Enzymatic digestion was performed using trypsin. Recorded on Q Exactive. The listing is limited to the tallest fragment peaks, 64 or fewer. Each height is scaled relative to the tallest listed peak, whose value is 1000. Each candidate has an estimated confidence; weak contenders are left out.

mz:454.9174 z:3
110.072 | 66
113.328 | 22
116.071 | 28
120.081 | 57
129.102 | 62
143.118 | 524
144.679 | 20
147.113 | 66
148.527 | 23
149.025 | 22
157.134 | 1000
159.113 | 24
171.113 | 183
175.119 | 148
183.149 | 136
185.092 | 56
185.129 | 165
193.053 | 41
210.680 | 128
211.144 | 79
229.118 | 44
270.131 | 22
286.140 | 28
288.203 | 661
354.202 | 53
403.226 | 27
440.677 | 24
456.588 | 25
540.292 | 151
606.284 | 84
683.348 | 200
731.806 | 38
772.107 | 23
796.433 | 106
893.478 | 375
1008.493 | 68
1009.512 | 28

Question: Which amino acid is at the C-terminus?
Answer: That is arginine (R).

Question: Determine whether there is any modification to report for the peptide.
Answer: Modified: yes (methylation on E8).

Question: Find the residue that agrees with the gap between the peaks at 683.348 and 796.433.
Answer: They sit 113.085 apart, and that matches leucine or isoleucine (L/I) (residue mass 113.084).

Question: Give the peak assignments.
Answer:
175.119 y1
288.203 y2
403.226 y3
540.292 y4
683.348 y5
796.433 y6
893.478 y7
185.129 b2
157.134 a2
143.118 int. LG-CO
171.113 int. LG
183.149 int. PL-CO
211.144 int. PL
229.118 int. ID
286.140 int. GID
354.202 int. PLE(me)
606.284 int. PLE(me)HD
110.072 imm(H)

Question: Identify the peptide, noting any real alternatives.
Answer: ALGIDPLE(me)HDIR
Confidence: 90%